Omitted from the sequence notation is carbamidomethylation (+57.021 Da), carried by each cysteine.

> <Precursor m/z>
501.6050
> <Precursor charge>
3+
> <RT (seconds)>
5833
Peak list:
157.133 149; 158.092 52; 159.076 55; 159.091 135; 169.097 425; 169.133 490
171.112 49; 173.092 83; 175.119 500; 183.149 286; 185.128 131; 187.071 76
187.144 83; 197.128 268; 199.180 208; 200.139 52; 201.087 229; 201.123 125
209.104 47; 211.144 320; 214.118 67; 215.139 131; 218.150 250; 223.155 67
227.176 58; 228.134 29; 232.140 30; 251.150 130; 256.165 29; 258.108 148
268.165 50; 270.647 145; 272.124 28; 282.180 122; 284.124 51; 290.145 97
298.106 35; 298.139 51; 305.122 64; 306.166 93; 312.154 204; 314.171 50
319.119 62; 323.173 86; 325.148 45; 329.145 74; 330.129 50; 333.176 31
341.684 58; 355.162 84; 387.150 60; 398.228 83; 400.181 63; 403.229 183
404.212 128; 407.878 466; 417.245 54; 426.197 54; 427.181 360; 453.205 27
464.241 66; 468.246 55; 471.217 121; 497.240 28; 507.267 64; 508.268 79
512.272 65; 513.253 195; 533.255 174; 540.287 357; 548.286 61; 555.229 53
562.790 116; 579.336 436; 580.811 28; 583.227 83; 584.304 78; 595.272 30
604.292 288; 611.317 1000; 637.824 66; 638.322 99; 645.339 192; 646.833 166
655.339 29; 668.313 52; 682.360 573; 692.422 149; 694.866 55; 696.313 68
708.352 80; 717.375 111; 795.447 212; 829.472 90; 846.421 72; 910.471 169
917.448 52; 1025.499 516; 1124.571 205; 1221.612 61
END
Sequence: LPAPVDDIAAHLDR
Chance of being right: 0.99
Modified residues: none; Error: +2.8 ppm; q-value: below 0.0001; Protein match: Luciferase-like monooxygenase (SPO2518, Q5LQH2); Location: 258-271; Measured neutral mass: 1501.793 Da; Stretches of unproven order: L1-P2
Peak labels: 682.360 [y(6)]; 1025.499 [y(9)]; 175.119 [y(1)]; 169.133 [internal-PV-CO]; 407.878 [y(11)+++]; 169.097 [internal-PA]; 427.181 [internal-PVDD]; 540.287 [y(4)]; 211.144 [b(2)]; 183.149 [a(2)]; 197.128 [internal-PV]; 795.447 [y(7)]; 1124.571 [y(10)]; 312.154 [internal-PVD]; 513.253 [y(9)++]; 403.229 [y(3)]; 910.471 [y(8)]; 646.833 [y(12)++]; 157.133 [internal-IA-CO]; 270.647 [y(4)++]; 185.128 [internal-IA]; 251.150 [internal-HL]; 282.180 [b(3)]; 562.790 [y(10)++]; 638.322 [y(12)-NH3++]; 290.145 [y(2)]; 306.166 [y(5)++]; 398.228 [y(7)++]; 708.352 [b(7)]; 223.155 [internal-HL-CO]; 637.824 [y(12)-H2O++]; 1221.612 [y(11)]; 341.684 [y(6)++]; 158.092 [y(1)-NH3]; 330.129 [internal-VDD]; 268.165 [internal-APV]; 209.104 [internal-AH]; 595.272 [internal-PAPVDD]; 256.165 [internal-IAA]
Probable co-eluting peptide: AGEAAALAELAEADAK, 3+, precursor 500.92. Ions: 218.150 [y(2)]; 258.108 [b(3)]; 329.145 [b(4)]; 333.176 [y(3)]; 400.181 [b(5)]; 404.212 [y(4)]; 471.217 [b(6)]; 533.255 [y(5)]; 584.304 [b(7)]; 604.292 [y(6)]; 655.339 [b(8)]; 717.375 [y(7)]; 846.421 [y(8)]

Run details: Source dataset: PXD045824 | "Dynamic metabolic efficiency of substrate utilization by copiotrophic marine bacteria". Species in the dataset: Alteromonas macleodii and Ruegeria pomeroyi DSS-3. The proteins underwent trypsin digestion. Which instrument? Orbitrap Fusion.